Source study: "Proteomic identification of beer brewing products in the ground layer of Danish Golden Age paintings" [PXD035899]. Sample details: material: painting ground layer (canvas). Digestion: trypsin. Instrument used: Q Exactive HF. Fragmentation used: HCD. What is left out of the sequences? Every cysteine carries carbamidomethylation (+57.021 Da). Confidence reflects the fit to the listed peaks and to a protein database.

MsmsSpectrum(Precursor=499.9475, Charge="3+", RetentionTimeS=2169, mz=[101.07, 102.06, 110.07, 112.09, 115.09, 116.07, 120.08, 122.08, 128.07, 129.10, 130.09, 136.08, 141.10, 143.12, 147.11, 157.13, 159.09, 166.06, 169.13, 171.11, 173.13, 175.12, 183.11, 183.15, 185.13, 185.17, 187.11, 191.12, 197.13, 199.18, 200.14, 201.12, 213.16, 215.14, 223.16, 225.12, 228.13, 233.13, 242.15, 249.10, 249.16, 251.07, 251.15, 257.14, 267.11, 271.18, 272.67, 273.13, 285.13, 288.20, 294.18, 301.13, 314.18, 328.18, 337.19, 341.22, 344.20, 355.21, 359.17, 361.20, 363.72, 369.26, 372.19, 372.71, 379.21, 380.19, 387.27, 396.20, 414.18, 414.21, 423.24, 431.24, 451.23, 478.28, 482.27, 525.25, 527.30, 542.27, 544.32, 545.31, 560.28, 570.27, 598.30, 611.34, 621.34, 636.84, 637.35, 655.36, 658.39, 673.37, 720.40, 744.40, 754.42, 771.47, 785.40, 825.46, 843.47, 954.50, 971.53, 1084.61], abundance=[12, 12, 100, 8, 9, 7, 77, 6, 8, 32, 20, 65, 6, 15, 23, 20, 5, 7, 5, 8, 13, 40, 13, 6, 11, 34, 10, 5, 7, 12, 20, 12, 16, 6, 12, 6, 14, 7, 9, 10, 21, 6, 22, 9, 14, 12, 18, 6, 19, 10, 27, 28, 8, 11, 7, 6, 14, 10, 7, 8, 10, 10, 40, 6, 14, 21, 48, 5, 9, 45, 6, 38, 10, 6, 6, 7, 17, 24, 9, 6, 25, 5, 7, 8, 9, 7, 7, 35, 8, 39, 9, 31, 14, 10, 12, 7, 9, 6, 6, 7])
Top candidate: LYHLQVALEHFK [very high, 99%]
Modified residues: none | Mass error: +4.5 ppm | Share of listed intensity explained: 65% | Order not fixed by the main ion series: L1-Y2
Matched peaks:
101.07	immonium Q
102.06	immonium E
110.07	immonium H
120.08	immonium F
129.10	y1-H2O
130.09	y1-NH3
136.08	immonium Y
143.12	internal VA-CO
147.11	y1
157.13	internal AL-CO
171.11	internal VA
185.13	internal AL
200.14	internal QV-CO
223.16	internal HL-CO
228.13	internal QV
242.15	internal LQ
249.10	internal EH-H2O
249.16	a2
251.15	internal HL
257.14	internal HF-CO
267.11	internal EH
273.13	internal YH-CO
285.13	internal HF
294.18	y2
301.13	internal YH
328.18	b5++
337.19	y5++
341.22	internal LQV
372.71	y6++
379.21	internal HLQ
380.19	internal LEH
396.20	b3-H2O
414.18	internal EHF
414.21	b3
431.24	y3
451.23	internal ALEH
478.28	internal HLQV
527.30	b4
542.27	y4-H2O
560.28	y4
611.34	y10++
637.35	b5-H2O
655.36	b5
673.37	y5
744.40	y6
754.42	b6
825.46	b7
843.47	y7
954.50	y8-NH3
971.53	y8
1084.61	y9